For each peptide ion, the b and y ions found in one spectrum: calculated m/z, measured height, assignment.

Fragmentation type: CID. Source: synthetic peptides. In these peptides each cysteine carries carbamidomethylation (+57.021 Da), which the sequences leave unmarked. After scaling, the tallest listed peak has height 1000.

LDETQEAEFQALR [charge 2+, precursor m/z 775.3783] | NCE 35
• (229.118 40) "b2"
• (288.203 160) "y2"
• (358.161 90) "b3"
• (359.240 400) "y3"
• (459.209 90) "b4"
• (487.299 490) "y4"
• (546.278 30) "y9++"
• (587.267 220) "b5"
• (596.801 30) "y10++"
• (634.367 900) "y5"
• (661.323 140) "y11++"
• (716.310 350) "b6"
• (718.836 20) "y12++"
• (763.410 680) "y6"
• (787.347 110) "b7"
• (834.447 1000) "y7"
• (916.389 390) "b8"
• (963.489 780) "y8"
• (1063.458 250) "b9"
• (1091.548 320) "y9"
• (1191.516 290) "b10"
• (1192.596 350) "y10"
• (1262.554 200) "b11"
• (1321.638 30) "y11"
• (1375.638 280) "b12"

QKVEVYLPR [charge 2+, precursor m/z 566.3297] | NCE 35
• (175.119 50) "y1"
• (257.161 50) "b2"
• (272.172 340) "y2"
• (356.229 190) "b3"
• (385.256 370) "y3"
• (438.253 30) "y7++"
• (485.272 40) "b4"
• (502.300 120) "y8++"
• (548.319 1000) "y4"
• (584.340 30) "b5"
• (647.388 450) "y5"
• (747.404 30) "b6"
• (776.430 720) "y6"
• (860.488 50) "b7"
• (875.499 950) "y7"
• (957.540 20) "b8"

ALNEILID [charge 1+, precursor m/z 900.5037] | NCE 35
• (428.214 40) "b4"
• (473.297 10) "y4"
• (541.298 180) "b5"
• (654.382 690) "b6"
• (716.383 10) "y6"
• (767.466 1000) "b7"

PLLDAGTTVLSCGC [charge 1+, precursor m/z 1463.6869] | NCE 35
• (439.255 551) "b4"
• (510.292 143) "b5"
• (596.217 245) "y5"
• (769.409 551) "b8"
• (796.333 245) "y7"
• (868.477 531) "b9"
• (954.402 388) "y9"
• (981.562 592) "b10"
• (1025.439 694) "y10"
• (1068.594 755) "b11"
• (1140.466 163) "y11"
• (1228.624 735) "b12"
• (1253.550 184) "y12"
• (1285.646 1000) "b13"

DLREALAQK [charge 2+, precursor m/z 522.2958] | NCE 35
• (257.635 20) "b4++"
• (275.171 10) "y2"
• (346.208 40) "y3"
• (385.219 30) "b3"
• (408.240 20) "y7++"
• (459.293 10) "y4"
• (464.782 1000) "y8++"
• (514.262 60) "b4"
• (530.330 10) "y5"
• (585.299 20) "b5"
• (659.372 20) "y6"
• (698.383 100) "b6"
• (769.420 140) "b7"
• (897.479 150) "b8"

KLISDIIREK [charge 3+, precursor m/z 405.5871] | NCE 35
• (147.113 20) "y1"
• (273.174 30) "y4++"
• (279.168 20) "b5++"
• (329.716 650) "y5++"
• (387.229 30) "y6++"
• (430.745 120) "y7++"
• (432.257 80) "y3"
• (487.287 530) "y8++"
• (534.824 60) "b9++"
• (543.830 1000) "y9++"
• (545.341 140) "y4"
• (557.329 170) "b5"
• (658.425 20) "y5"
• (670.413 20) "b6"
• (773.452 20) "y6"
• (860.484 60) "y7"

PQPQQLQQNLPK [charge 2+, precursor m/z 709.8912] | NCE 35
• (226.119 120) "b2"
• (244.166 70) "y2"
• (357.250 20) "y3"
• (420.751 10) "y7++"
• (451.230 20) "b4"
• (471.293 40) "y4"
• (484.780 50) "y8++"
• (548.809 30) "y9++"
• (579.289 70) "b5"
• (597.336 1000) "y10++"
• (599.351 60) "y5"
• (661.365 40) "y11++"
• (692.373 630) "b6"
• (727.410 40) "y6"
• (820.431 40) "b7"
• (840.494 60) "y7"
• (948.490 20) "b8"
• (968.552 80) "y8"
• (1062.533 40) "b9"
• (1096.611 10) "y9"
• (1175.617 110) "b10"
• (1193.664 660) "y10"
• (1272.670 40) "b11"

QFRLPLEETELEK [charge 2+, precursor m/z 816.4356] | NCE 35
• (276.134 91) "b2"
• (389.239 182) "y3"
• (432.235 91) "b3"
• (518.282 91) "y4"
• (545.319 136) "b4"
• (557.798 136) "b9++"
• (600.822 45) "y10++"
• (619.330 227) "y5"
• (622.320 182) "b10++"
• (642.372 45) "b5"
• (678.862 136) "b11++"
• (743.383 318) "b12++"
• (748.372 227) "y6"
• (752.406 1000) "y12++"
• (755.456 182) "b6"
• (877.415 91) "y7"
• (884.499 273) "b7"
• (1013.541 273) "b8"
• (1087.552 273) "y9"
• (1114.589 136) "b9"
• (1200.636 136) "y10"
• (1243.632 455) "b10"
• (1356.716 364) "b11"
• (1485.758 318) "b12"
• (1503.805 136) "y12"

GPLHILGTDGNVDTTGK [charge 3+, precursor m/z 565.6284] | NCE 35
• (204.134 41) "y2"
• (261.132 14) "y5++"
• (305.182 54) "y3"
• (310.666 41) "y6++"
• (316.200 27) "b6++"
• (344.711 14) "b7++"
• (367.688 41) "y7++"
• (395.235 54) "b8++"
• (396.198 41) "y8++"
• (405.224 54) "b4"
• (406.230 122) "y4"
• (452.748 392) "b9++"
• (453.712 81) "y9++"
• (481.259 122) "b10++"
• (504.236 149) "y10++"
• (518.309 108) "b5"
• (521.257 1000) "y5"
• (532.746 216) "y11++"
• (538.280 351) "b11++"
• (587.814 351) "b12++"
• (589.288 54) "y12++"
• (620.325 432) "y6"
• (631.393 230) "b6"
• (645.830 95) "y13++"
• (688.414 108) "b7"
• (695.852 54) "b14++"
• (714.360 27) "y14++"
• (734.368 176) "y7"
• (746.376 54) "b15++"
• (770.902 14) "y15++"
• (774.886 68) "b16++"
• (789.462 122) "b8"
• (791.389 243) "y8"
• (904.489 81) "b9"
• (906.416 122) "y9"
• (961.510 41) "b10"
• (1075.553 27) "b11"

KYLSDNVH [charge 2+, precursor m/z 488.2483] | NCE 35
• (156.077 344) "y1"
• (255.145 44) "y2"
• (292.166 122) "b2"
• (369.188 189) "y3"
• (405.250 111) "b3"
• (424.201 22) "y7++"
• (571.247 400) "y5"
• (607.309 144) "b5"
• (684.331 778) "y6"
• (721.352 33) "b6"
• (820.420 567) "b7"
• (847.394 1000) "y7"

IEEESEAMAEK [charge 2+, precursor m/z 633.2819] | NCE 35
• (243.134 250) "b2"
• (276.155 20) "y2"
• (347.193 120) "y3"
• (372.177 60) "b3"
• (478.233 100) "y4"
• (501.219 100) "b4"
• (512.219 30) "y9++"
• (549.270 120) "y5"
• (576.740 60) "y10++"
• (588.251 40) "b5"
• (678.313 100) "y6"
• (717.294 40) "b6"
• (765.345 270) "y7"
• (788.331 40) "b7"
• (894.387 240) "y8"
• (919.371 70) "b8"
• (990.408 40) "b9"
• (1023.430 1000) "y9"
• (1119.451 60) "b10"
• (1152.473 90) "y10"

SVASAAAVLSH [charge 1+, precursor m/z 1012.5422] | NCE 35
• (356.193 481) "y3"
• (416.214 74) "b5"
• (455.261 667) "y4"
• (487.251 185) "b6"
• (526.298 481) "y5"
• (558.288 667) "b7"
• (597.336 407) "y6"
• (657.357 1000) "b8"
• (668.373 222) "y7"
• (755.405 444) "y8"
• (770.441 556) "b9"
• (826.442 444) "y9"
• (857.473 667) "b10"